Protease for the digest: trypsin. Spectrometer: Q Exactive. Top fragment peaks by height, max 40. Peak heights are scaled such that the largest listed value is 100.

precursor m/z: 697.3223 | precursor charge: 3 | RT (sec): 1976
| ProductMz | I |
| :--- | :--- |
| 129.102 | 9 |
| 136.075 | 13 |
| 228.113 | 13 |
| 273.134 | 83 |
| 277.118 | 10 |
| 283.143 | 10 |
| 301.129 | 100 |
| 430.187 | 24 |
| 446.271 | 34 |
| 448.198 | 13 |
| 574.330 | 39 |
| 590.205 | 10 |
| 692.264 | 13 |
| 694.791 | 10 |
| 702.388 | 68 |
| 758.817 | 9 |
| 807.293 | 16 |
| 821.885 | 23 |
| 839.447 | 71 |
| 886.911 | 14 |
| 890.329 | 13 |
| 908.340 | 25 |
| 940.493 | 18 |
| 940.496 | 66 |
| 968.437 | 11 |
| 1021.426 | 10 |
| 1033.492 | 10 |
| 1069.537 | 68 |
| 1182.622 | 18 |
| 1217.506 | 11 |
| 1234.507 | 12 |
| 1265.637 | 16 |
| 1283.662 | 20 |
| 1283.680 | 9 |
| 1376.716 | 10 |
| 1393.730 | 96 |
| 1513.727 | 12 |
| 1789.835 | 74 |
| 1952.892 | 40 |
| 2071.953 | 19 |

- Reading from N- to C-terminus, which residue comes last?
  Arginine, written R.

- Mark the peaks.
  y4 446.27, y5 574.33, y6 702.39, y7 839.45, y8 940.50, y9 1069.54, y10 1182.62, y11 1283.66, y13 1513.73, y14(2+) 821.89, y15 1789.84, y16 1952.89, b2 301.13, b3 448.20, b5 692.26, b6 807.29, b7 908.34, b8 1021.43, b11(2+) 694.79, b12(2+) 758.82, y15-17(2+) 886.91, y16-17(2+) 968.44, b3-18 430.19, b7-18 890.33, a2 273.13, internal-FE 277.12, imm. Y 136.08

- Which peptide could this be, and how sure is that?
  HYFEDDTIETHQQGITR
P(correct): 0.99
Other possibilities: none in contention

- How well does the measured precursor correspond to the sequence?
  The deviation from the calculated m/z of 697.3240 is -2.4 ppm.